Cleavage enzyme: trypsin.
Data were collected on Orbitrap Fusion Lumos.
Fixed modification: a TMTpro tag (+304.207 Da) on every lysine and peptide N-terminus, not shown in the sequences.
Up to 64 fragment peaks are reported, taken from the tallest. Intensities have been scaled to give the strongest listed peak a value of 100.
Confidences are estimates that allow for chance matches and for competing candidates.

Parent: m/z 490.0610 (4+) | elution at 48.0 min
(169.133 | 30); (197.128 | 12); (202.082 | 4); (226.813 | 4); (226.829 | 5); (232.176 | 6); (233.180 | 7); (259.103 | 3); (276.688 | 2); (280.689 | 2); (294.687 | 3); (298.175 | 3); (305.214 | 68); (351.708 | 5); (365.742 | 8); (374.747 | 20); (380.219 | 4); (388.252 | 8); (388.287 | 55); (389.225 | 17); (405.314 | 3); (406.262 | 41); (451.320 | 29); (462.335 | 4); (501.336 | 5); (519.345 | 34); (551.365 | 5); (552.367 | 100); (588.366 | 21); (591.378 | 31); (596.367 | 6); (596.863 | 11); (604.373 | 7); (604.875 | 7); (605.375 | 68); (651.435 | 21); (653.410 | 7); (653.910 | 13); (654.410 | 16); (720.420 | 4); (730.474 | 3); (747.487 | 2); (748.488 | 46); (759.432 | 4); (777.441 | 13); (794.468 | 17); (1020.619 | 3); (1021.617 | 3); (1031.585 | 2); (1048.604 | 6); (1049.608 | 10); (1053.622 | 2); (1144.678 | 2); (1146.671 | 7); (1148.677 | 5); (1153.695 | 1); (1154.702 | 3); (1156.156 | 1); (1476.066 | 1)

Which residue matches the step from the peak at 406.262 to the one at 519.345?
gap=113.083; residue=leucine or isoleucine (L/I); residue mass=113.084

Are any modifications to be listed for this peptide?
No.

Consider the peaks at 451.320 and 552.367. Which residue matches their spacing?
Difference 101.047, in line with threonine (T) (residue mass 101.048).

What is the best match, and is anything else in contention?
TLSNGKPVTK
Reliability: secure
Competing matches: none found

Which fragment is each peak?
int PV-CO 169.13; int PV 197.13; int SN 202.08; int SNG 259.10; y2^2 276.69; int PVT 298.18; whole tag 305.21; y4-H2O^2 365.74; y4^2 374.75; b1 406.26; y1 451.32; b2-H2O 501.34; b2 519.35; y2 552.37; b3-H2O 588.37; b6-H2O^2 596.37; b6-NH3^2 596.86; int NGK 604.37; b6^2 605.38; y3 651.44; b4 720.42; y4-H2O 730.47; y4 748.49; b5-H2O 759.43; b5 777.44

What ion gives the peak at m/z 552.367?
The ion at m/z 552.367 is y2, corresponding to the last 2 residues (TK), charge 1+.

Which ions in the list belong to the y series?
y1, y2, y3 and y4.